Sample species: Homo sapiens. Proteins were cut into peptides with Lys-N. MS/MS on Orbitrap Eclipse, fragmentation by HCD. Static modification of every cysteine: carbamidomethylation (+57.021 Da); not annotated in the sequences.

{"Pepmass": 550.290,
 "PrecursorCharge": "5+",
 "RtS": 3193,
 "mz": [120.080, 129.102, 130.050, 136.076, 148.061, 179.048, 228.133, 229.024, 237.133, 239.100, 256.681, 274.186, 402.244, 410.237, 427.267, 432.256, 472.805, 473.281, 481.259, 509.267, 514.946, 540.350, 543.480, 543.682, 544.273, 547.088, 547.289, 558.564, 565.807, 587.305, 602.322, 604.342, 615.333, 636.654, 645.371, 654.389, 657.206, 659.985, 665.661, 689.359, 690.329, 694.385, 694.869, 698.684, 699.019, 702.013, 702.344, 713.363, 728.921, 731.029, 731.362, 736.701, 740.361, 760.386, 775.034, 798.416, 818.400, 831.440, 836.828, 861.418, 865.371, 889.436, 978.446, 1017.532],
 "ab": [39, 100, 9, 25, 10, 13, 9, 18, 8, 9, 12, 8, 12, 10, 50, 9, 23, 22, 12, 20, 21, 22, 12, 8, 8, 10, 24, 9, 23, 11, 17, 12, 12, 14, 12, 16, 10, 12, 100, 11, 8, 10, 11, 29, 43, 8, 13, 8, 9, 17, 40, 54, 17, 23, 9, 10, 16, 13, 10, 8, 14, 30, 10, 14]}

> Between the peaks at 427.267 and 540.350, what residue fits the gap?
That is a gap of 113.083, so it matches leucine or isoleucine (L/I) (residue mass 113.084).

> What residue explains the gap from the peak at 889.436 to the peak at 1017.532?
Peak-to-peak difference 128.096; matches lysine (K), residue mass 128.095.

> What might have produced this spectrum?
KVQAINVSSRFEEEIKAEQEERK
Match probability: 0.99

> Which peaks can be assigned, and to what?
120.08: Imm-F, 129.10: y1-H2O, 410.24: b4-NH3, 427.27: b4, 432.26: y3, 509.27: y8^2+, 540.35: b5, 544.27: y4-NH3, 565.81: y9^2+, 636.65: y15^3+, 654.39: b6, 665.66: y16^3+, 689.36: y5, 698.68: y17^3+, 699.02: y17^3+ 13C, 736.70: y18^3+, 818.40: y6, 889.44: y7, 1017.53: y8
Probably co-isolated: KTFNIKNDFTEEEEAQVR (4+, m/z 550.27): 274.19: y2, 402.24: y3, 473.28: y4, 602.32: y5, 604.34: b5, 731.36: y6